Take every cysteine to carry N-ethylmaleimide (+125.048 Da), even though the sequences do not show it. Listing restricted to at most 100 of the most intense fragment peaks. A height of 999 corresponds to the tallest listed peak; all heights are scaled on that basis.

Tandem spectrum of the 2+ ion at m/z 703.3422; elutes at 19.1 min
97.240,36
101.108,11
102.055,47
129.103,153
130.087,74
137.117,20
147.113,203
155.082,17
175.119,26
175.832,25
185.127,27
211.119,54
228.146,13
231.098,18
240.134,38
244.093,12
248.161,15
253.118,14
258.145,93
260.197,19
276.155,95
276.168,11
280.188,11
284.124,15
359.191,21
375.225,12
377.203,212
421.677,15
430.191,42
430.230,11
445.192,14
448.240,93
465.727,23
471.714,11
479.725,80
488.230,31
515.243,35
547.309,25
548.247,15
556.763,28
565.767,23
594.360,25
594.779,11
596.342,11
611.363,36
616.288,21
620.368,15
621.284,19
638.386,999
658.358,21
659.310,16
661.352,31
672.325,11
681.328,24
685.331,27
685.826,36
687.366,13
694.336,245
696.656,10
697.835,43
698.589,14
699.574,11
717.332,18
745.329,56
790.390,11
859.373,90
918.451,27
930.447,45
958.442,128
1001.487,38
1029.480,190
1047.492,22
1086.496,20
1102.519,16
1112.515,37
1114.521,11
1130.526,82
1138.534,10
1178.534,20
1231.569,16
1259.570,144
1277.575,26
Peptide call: ARMEQENVATEK, firm
Theoretical neutral mass: 1404.6667 Da
Explained intensity: 60%
Bonds covered: 10 of 11
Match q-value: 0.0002
Precursor neutral mass: 1404.670 Da
Order taken from the database: A1-R2
Assignments: immonium K 101.108, immonium E 102.055, y1-H2O 129.103, y1-NH3 130.087, y1 147.113, b2-NH3 211.119, b2 228.146, int. TE 231.098, int. EN 244.093, y2-H2O 258.145, y2 276.155, b3 359.191, y3 377.203, b7-NH3^2 421.677, b7^2 430.191, y4-H2O 430.230, y4 448.240, b8^2 479.725, b4 488.230, b9^2 515.243, y5 547.309, b10-H2O^2 556.763, b10^2 565.767, b5 616.288, b11-H2O^2 621.284, y11-NH3^2 659.310, y6 661.352, prec-H2O^2 694.336, a6 717.332, b6 745.329, y7 790.390, b7 859.373, y8 918.451, a8 930.447, b8 958.442, a9 1001.487, b9 1029.480, y9 1047.492, b10-H2O 1112.515, b10 1130.526, y10 1178.534, a11 1231.569, b11 1259.570

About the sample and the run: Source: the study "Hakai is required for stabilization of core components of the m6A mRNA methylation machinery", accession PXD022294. Origin (species): Drosophila melanogaster. Experimental condition: strain: S2R+; material: cells; silac mix: Hakai knockdown (heavy) vs lacZ control knockdown (light), forward. The protease here was trypsin. Spectra from Q Exactive Plus, fragmentation method HCD.